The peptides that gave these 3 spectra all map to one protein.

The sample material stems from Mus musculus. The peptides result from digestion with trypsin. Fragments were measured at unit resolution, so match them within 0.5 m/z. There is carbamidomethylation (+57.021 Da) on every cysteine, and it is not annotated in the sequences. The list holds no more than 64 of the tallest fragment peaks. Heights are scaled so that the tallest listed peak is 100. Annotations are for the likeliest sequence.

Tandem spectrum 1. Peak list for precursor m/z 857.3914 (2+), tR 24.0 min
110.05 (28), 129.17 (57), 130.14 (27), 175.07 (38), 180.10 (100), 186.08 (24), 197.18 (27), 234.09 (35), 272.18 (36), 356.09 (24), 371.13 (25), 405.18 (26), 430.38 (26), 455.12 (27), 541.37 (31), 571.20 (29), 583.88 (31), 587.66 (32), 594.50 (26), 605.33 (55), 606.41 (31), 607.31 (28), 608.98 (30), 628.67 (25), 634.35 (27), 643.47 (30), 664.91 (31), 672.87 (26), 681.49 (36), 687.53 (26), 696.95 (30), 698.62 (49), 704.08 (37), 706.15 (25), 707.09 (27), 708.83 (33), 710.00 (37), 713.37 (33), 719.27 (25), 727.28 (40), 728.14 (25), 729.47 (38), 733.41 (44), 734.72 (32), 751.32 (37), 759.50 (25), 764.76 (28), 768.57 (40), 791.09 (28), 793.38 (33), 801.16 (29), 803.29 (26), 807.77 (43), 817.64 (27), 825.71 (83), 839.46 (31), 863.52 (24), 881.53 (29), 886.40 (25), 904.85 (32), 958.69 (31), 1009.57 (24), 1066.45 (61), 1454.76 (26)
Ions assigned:
mz,ion
129.17,y1-H2O
234.09,y2
405.18,b4 or y4
605.33,y6
727.28,y14^2
733.41,y7
801.16,y15^2
863.52,y8-NH3
1009.57,y9
1066.45,y10
Peptide call: LM(ox)GSNEGEFKAEGNSK (0.99)

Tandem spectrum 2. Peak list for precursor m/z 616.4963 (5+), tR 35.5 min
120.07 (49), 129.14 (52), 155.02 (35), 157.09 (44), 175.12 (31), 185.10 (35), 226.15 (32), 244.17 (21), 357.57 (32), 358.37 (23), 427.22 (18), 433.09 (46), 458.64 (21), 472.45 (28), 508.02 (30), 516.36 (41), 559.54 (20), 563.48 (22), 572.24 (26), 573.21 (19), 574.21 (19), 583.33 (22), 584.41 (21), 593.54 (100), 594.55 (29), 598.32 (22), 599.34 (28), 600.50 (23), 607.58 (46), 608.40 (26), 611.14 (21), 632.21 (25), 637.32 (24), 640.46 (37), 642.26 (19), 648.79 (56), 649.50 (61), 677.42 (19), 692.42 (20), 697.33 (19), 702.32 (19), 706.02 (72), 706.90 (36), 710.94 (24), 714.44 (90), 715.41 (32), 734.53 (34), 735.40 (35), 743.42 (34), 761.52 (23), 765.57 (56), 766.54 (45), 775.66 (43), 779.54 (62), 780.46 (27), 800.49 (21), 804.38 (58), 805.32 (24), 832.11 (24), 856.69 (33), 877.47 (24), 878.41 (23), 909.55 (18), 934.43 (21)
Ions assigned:
mz,ion
120.07,immonium F
157.09,y1-H2O
175.12,y1
508.02,y10^2 or y16^3
516.36,b11^2
583.33,a7
593.54,b13^2
599.34,y6-H2O
611.14,b7
632.21,y20^3
706.02,b16^2
714.44,y7
715.41,y7+i
761.52,y16^2
779.54,b17^2
856.69,b19^2
877.47,b9
934.43,b10
Peptide call: GGPGERGEHGPPGPAGFPGAPGQNGEPGAKGER (0.99)

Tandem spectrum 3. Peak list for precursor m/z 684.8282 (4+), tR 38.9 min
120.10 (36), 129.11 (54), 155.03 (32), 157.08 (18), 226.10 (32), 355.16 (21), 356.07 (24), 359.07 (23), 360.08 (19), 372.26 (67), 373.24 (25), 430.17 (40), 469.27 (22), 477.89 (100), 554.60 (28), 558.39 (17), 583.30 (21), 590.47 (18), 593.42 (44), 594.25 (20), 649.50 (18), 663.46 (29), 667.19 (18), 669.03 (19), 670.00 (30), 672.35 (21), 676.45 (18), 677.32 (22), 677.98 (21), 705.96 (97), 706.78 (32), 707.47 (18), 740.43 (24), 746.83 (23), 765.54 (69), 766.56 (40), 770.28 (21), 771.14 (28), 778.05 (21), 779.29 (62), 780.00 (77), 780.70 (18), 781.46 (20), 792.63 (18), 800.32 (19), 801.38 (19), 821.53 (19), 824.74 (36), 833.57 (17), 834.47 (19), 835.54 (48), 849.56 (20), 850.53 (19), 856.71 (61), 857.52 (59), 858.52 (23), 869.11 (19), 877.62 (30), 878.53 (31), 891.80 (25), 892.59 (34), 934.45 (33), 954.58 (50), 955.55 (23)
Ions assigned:
mz,ion
120.10,immonium F
129.11,y1-H2O
372.26,y4
373.24,y4+i
477.89,y10^2
558.39,y6
590.47,y13^2
593.42,b13^2 or b7-H2O
672.35,y7
677.32,b15^2
705.96,b16^2
740.43,b8
779.29,b17^2
780.70,y25^3
800.32,y8
856.71,b19^2
877.62,b9
934.45,b10
954.58,y10
955.55,y10+i
Peptide call: GGPGERGEHGPPGPAGFPGAPGQNGEPGAK (0.99)

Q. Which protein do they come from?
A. Collagen alpha-1(III) chain (Col3a1, P08121).

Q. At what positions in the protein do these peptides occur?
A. GGPGERGEHGPPGPAGFPGAPGQNGEPGAK (794-823), GGPGERGEHGPPGPAGFPGAPGQNGEPGAKGER (794-826), LMGSNEGEFKAEGNSK (1390-1405).

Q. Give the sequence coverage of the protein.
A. Sequence coverage: 49/1464 residues, 3%.